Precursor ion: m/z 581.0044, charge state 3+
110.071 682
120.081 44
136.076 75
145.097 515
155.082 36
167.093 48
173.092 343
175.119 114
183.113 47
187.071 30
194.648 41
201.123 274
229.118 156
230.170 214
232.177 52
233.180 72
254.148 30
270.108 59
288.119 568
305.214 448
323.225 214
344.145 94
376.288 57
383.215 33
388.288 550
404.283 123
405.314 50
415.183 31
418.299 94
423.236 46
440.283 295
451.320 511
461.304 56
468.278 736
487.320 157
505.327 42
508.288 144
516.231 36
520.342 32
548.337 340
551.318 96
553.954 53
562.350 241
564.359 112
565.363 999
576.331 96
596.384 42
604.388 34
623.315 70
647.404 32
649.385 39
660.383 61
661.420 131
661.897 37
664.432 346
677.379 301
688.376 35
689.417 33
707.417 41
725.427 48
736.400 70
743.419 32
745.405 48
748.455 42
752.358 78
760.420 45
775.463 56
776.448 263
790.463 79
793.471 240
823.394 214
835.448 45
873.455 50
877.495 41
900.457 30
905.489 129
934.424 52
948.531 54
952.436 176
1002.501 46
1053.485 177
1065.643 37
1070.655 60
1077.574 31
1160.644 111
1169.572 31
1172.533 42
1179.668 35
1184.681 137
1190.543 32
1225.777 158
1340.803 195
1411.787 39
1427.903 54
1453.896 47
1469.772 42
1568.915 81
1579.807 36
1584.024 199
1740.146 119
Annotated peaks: 451.320 = y(1)+; 565.363 = y(2)+; 664.432 = y(3)+; 793.471 = y(4)+; 1225.777 = y(5)+; 1340.803 = y(6)+; 1453.896 = y(7)+; 1568.915 = y(8)+; 173.092 = b(2)+; 288.119 = b(3)+; 516.231 = b(5)+; 948.531 = b(6)+; 1077.574 = b(7)+; 548.337 = y(2)-NH3+; 647.404 = y(3)-NH3+; 775.463 = y(4)-H2O+; 776.448 = y(4)-NH3+; 604.388 = y(5)-H2O++; 661.897 = y(6)-H2O++; 155.082 = b(2)-H2O+; 270.108 = b(3)-H2O+; 145.097 = a(2)+; 344.145 = internal-DLD; 415.183 = internal-ADLD; 661.420 = internal-LDK(+304.21); 677.379 = internal-DK(+304.21)E; 790.463 = internal-LDK(+304.21)E; 305.214 = intact tag
What it could be: {"TADLDK(+304.21)EVNK(+304.21)": "99%"}
PTMs: a TMTpro tag on K6 and a TMTpro tag on K10 | Calculated monoisotopic mass: 1739.9915 Da | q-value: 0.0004 | Organism: Rattus norvegicus | Neutral mass: 1739.991 Da | Order taken from the database: T1-A2

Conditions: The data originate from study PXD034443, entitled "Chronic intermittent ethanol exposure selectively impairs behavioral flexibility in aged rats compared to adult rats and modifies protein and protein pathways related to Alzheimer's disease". Taxonomy: Rattus norvegicus. Sample conditions: material: hippocampus; time: young adult (8 weeks old at start); tmt mix: ethanol gavage and water gavage rats; fraction: 16. Proteins were subjected to digestion with trypsin. Tandem mass spectra were obtained on Q Exactive HF.